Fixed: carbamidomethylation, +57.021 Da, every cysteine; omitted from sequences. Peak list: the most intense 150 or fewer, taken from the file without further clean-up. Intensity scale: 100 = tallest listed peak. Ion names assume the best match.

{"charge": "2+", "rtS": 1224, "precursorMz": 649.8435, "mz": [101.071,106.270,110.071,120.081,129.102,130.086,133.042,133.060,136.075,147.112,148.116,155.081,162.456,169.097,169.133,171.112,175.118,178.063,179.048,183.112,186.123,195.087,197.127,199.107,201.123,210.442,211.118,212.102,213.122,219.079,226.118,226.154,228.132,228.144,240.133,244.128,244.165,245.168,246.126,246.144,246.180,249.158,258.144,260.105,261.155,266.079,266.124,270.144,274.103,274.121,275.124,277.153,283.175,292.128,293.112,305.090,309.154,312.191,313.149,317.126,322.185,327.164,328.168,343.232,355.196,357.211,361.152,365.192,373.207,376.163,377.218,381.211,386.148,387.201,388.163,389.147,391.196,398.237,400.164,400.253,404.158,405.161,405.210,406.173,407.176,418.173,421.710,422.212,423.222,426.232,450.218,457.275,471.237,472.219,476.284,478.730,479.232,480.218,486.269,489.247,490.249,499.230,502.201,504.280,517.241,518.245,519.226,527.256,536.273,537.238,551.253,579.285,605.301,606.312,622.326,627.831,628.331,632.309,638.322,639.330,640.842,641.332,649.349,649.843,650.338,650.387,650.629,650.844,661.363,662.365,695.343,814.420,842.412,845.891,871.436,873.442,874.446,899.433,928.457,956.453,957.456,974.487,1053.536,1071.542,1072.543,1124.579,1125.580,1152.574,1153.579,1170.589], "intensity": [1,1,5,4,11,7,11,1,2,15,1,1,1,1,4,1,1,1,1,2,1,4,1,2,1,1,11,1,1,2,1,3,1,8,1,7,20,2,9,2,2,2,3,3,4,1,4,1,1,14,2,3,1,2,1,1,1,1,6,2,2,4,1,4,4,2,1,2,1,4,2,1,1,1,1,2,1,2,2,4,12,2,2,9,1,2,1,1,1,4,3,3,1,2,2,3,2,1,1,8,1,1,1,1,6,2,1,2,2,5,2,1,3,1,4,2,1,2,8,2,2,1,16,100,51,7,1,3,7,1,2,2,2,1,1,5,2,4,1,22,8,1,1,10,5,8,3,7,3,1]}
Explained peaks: 120.081 imm(F); 129.102 y1-H2O; 130.086 y1-NH3; 147.112 y1; 148.116 y1 isotope; 211.118 b2-NH3; 212.102 int GGP; 228.144 b2; 246.180 y2; 343.232 y3; 400.253 y4; 421.710 b8++; 450.218 b9++; 457.275 y5; 478.730 b10++; 479.232 b10++ isotope; 527.256 b11++; 536.273 y11++; 638.322 b6; 639.330 b6 isotope; 640.842 p-H2O++; 641.332 p-NH3++; 649.843 p++; 650.338 p++ isotope; 650.844 p++ 2nd isotope; 661.363 y7; 662.365 y7 isotope; 695.343 b7; 814.420 a8; 842.412 b8; 871.436 a9; 873.442 y9; 874.446 y9 isotope; 899.433 b9; 928.457 a10; 956.453 b10; 957.456 b10 isotope; 974.487 y10; 1053.536 y11-H2O; 1071.542 y11; 1072.543 y11 isotope; 1124.579 a12; 1125.580 a12 isotope; 1152.574 b12; 1153.579 b12 isotope
Match: ARPTPDGFGGPVK - 99%
Modifications: none
Elemental formula: C58H91N17O17
Matched intensity: 55%
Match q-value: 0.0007
Protein: Sushi, von Willebrand factor type A, EGF and pentraxin domain-containing protein 1-like (LOC116291843, A0A6P8HQJ2)
Residues: 957-969
Neutral mass: 1297.672 Da
Order taken from the database: A1-R2, P5-D6

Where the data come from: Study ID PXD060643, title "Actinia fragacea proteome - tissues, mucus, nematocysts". The sample was obtained from Actinia fragacea. Conditions of this sample: extract: SDT buffer protein extract, trypsin digest. Enzyme: trypsin. The spectra come from Q Exactive HF, and fragmentation was by HCD.